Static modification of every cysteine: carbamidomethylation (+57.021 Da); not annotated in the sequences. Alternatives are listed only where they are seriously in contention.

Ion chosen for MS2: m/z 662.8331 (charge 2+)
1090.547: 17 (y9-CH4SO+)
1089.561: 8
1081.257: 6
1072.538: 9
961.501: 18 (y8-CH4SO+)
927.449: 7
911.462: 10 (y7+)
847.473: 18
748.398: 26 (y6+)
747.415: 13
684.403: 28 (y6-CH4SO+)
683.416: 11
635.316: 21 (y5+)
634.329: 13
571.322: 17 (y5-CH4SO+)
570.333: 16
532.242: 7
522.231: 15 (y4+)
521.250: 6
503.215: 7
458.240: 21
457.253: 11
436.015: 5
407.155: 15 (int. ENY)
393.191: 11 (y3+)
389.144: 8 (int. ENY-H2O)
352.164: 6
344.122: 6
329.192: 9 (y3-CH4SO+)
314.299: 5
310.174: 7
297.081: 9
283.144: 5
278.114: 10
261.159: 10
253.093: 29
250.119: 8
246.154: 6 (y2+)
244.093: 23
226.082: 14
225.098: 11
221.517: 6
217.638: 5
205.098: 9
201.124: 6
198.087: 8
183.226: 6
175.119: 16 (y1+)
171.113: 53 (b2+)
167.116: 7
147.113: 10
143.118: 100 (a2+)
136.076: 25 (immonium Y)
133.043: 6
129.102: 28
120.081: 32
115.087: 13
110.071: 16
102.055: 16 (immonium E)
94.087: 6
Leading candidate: AVENYLIQ(deam)M(ox)AR (0.90)
Calculated mass: 1323.6493 Da
Intensity explained: 47%
Bonds covered: 8 of 10
Protein match: Programmed cell death protein 5 (Pdcd5, P56812)
Protein positions: 69-79
Order not fixed by the main ion series: A1-V2, E3-N4

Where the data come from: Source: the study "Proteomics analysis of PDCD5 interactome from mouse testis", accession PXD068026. Organism of origin: Mus musculus. The study identifies proteins that interact with PDCD5 in mouse testis. PDCD5 was immunoprecipitated from wild type mouse testis and the co-purified proteins were identified by LC-MS/MS. Sample details: material: testis; genotype: wild type; extract: PDCD5 immunoprecipitate. Protease for the digest: trypsin. Spectra were acquired on Q Exactive Plus. Fragments with a clear isotope pattern were recalculated as singly charged ions.